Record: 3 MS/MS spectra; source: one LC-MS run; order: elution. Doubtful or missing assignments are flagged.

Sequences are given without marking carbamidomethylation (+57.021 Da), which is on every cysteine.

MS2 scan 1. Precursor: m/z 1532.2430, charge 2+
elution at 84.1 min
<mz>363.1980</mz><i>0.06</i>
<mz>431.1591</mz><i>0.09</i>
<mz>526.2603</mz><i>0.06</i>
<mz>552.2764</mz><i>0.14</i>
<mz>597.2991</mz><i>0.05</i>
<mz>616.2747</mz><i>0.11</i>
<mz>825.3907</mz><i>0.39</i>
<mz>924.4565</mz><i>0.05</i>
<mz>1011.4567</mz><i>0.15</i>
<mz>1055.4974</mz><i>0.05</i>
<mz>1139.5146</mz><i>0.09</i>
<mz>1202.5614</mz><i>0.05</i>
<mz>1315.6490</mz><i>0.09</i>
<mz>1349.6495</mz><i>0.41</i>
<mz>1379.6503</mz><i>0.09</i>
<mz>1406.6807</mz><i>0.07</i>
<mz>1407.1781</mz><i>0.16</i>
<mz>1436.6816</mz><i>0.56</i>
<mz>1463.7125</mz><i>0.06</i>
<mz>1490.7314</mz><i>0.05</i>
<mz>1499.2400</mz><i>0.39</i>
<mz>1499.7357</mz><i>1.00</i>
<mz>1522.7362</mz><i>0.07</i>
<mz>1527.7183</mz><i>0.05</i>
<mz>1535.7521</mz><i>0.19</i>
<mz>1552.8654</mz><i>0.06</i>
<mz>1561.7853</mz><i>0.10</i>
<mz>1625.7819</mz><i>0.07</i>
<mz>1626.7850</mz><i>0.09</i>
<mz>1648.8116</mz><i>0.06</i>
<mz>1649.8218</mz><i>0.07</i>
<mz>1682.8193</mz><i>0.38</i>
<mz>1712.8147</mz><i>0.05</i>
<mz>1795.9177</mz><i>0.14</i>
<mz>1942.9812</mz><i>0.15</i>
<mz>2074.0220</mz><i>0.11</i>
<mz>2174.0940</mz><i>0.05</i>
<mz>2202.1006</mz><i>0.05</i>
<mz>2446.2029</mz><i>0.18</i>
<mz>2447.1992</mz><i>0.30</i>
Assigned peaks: 363.1980 is y(3), 526.2603 is y(4), 597.2991 is y(5), 825.3907 is y(7), 1011.4567 is y(9), 1139.5146 is y(10), 1349.6495 is y(12), 1436.6816 is y(13), 1535.7521 is y(14), 1682.8193 is y(15), 1795.9177 is y(16), 1942.9812 is y(17), 2074.0220 is y(18), 2446.2029 is y(21), 616.2747 is b(6), 1379.6503 is b(12), 1625.7819 is b(14), 1712.8147 is b(15), 552.2764 is b(6)-CH4SO, 924.4565 is b(9)-CH4SO, 1055.4974 is b(10)-CH4SO, 1202.5614 is b(11)-CH4SO, 1315.6490 is b(12)-CH4SO, 1561.7853 is b(14)-CH4SO, 1648.8116 is b(15)-CH4SO, 1499.2400 is p-CH4SO^2, 1522.7362 is p-NH3^2, 431.1591 is int. PEGM(+15.99), 1499.7357 is p-CH4SO^2 13C, 1626.7850 is b(14) 13C, 1649.8218 is b(15)-CH4SO 13C, 2447.1992 is y(21) 13C
Suggested sequence: GKPEGM(+15.99)PFQMFIFVSPIQGEPMAYTSR as its M+2 isotope [near certain, 98%]
Elemental formula: C139H209N33O39S3

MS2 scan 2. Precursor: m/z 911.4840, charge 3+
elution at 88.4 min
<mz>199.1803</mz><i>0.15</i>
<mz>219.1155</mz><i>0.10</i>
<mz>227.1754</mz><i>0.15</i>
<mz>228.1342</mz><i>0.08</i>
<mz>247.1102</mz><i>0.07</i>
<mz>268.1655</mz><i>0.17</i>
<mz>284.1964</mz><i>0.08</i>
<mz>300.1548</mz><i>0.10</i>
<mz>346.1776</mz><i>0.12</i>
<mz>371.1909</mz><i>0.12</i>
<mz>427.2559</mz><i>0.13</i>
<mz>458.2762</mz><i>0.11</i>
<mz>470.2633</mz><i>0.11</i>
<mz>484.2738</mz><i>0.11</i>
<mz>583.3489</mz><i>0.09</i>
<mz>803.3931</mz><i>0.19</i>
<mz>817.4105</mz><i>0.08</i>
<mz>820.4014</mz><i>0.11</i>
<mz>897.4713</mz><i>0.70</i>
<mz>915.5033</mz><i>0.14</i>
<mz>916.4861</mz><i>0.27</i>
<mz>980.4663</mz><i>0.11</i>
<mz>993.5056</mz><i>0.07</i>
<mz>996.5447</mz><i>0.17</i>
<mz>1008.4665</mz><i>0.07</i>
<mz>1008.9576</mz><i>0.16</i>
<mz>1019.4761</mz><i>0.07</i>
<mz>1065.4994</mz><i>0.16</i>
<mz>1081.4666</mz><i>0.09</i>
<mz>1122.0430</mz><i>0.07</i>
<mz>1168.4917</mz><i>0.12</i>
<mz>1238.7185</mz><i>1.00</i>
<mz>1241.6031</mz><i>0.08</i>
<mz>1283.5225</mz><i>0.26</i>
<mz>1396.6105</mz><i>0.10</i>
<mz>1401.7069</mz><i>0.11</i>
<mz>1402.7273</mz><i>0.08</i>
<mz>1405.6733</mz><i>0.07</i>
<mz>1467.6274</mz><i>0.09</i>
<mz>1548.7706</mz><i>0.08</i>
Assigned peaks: 897.4713 is y(7), 996.5447 is y(8), 1401.7069 is y(11), 1548.7706 is y(12), 993.5056 is y(17)^2, 247.1102 is b(2), 346.1776 is b(3), 803.3931 is b(8), 916.4861 is b(9), 219.1155 is a(2), 268.1655 is int. GIP, 284.1964 is int. LGI
Suggested sequence: M(+15.99)VVATDLGIPAVFYNQVPEFTYLK as its M+1 isotope [very likely, 90%]
Elemental formula: C129H195N27O36S

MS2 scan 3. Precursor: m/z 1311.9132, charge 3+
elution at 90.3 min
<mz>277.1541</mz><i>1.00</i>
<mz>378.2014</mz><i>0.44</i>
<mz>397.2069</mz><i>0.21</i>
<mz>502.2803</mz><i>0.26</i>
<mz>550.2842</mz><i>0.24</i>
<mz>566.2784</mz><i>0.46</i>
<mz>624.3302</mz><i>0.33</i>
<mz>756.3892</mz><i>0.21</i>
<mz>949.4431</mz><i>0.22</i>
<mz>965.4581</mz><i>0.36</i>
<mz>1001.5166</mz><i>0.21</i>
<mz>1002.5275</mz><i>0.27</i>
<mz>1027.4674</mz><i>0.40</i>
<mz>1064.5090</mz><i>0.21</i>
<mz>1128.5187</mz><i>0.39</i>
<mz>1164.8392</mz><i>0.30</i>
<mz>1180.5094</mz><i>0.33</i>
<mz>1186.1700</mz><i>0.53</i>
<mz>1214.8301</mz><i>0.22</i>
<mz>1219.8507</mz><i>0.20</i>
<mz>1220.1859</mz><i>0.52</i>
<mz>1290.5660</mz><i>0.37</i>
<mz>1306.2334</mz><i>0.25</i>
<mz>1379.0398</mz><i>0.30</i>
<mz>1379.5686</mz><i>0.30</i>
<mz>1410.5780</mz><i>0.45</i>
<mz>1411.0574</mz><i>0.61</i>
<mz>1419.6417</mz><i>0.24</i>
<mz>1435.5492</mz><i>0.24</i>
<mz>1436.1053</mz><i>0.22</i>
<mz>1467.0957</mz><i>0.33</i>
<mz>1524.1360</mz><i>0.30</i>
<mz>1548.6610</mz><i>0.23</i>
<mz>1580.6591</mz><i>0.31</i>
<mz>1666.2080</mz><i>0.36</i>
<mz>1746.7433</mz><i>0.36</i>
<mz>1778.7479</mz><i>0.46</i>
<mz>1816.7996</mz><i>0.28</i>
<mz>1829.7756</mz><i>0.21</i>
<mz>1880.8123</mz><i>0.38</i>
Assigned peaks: 566.2784 is y(4), 965.4581 is y(8), 1128.5187 is y(9), 1419.6417 is y(11), 1548.6610 is y(12), 1880.8123 is y(15), 1410.5780 is y(24)^2, 1467.0957 is y(25)^2, 1580.6591 is y(27)^2, 1778.7479 is y(31)^2, 1186.1700 is y(31)^3, 277.1541 is b(2), 378.2014 is b(3), 1001.5166 is b(9), 502.2803 is y(4)-CH4SO, 1816.7996 is y(15)-CH4SO, 756.3892 is b(7)-H2O, 1306.2334 is p-NH3^3, 397.2069 is int. PEGL, 624.3302 is int. PEGLNI
Suggested sequence: IYTPEGLNILGNMIEGNADSMNEQYYGNIDMLM(+15.99)R + a potassium ion in place of a proton (+37.956 Da) (site open) [long shot, 25%] / IYTPEGLNILGNMIEGNADSMNEQYYGNIDM(+15.99)LMR + a potassium ion in place of a proton (+37.956 Da) (site open) [long shot, 10%]

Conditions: The analysed material came from Nasonia vitripennis. The peptides come from proteins digested with trypsin. The spectra were recorded on Q Exactive HF.